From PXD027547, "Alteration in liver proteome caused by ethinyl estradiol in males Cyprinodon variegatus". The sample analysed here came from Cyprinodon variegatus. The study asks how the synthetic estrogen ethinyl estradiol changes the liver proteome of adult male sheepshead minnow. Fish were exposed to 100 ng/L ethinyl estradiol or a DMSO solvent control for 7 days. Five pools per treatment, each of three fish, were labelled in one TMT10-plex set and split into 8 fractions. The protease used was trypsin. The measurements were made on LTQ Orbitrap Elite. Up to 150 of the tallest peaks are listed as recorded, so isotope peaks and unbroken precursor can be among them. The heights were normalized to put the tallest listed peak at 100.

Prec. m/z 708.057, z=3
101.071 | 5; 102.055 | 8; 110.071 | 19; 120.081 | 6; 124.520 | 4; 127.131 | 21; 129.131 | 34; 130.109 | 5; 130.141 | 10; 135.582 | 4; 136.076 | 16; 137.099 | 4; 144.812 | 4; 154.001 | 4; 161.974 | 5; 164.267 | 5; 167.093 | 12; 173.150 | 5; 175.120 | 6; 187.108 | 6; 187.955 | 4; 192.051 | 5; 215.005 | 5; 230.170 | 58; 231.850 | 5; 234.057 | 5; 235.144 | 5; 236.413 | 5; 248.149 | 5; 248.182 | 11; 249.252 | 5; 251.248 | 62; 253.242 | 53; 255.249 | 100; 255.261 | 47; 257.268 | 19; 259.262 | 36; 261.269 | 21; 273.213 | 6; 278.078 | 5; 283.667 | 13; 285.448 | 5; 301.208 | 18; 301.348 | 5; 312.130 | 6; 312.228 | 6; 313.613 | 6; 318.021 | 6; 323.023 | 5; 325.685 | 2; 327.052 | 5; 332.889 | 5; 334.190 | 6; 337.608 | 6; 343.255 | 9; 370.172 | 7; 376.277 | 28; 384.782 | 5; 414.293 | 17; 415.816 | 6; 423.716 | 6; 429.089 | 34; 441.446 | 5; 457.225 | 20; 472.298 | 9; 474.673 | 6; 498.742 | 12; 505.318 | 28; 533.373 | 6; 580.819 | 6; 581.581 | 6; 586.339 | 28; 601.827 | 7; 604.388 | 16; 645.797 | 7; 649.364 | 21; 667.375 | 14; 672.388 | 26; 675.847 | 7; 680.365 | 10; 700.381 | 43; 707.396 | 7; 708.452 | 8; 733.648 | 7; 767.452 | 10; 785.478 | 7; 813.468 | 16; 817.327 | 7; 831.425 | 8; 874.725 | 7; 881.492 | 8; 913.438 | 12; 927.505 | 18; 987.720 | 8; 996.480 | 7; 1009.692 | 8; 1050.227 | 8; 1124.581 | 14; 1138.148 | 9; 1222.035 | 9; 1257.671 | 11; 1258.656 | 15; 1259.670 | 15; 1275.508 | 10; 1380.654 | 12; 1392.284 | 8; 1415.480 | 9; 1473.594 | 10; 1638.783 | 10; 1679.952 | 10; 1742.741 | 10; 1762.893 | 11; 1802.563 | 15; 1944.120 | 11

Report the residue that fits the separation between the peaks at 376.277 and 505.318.
The residue matching the gap of 129.041 is glutamate (E), residue mass 129.043.

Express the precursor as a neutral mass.
2121.149 Da, i.e. (m/z − 1.00728) × 3.

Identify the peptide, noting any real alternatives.
(tmt)-IENNINQSVNYVEK(tmt), probability 99%

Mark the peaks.
intact tag at 230.170 | b4 at 700.381 | reporter at 129.131 | b3 at 586.339 | y1 at 376.277 | y2 at 505.318 | a4 at 672.388 | reporter at 127.131 | b6 at 927.505 | b5 at 813.468 | y3 at 604.388 | immonium Y at 136.076 | b8-H2O at 1124.581 | y13-NH3 at 1762.893 | y4 at 767.452 | reporter at 130.141 | b1 at 343.255 | b2 at 472.298 | y5 at 881.492 | immonium E at 102.055 | a5 at 785.478 | immonium Q at 101.071

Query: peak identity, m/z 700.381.
m/z 700.381 is labelled b4, which refers to the first 4 residues (IENN), charge 1+.

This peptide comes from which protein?
Syntaxin 4 (A0A3Q2CW42), residues 241 to 254.

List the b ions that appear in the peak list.
b1, b2, b3, b4, b5 and b6.

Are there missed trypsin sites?
Zero missed sites.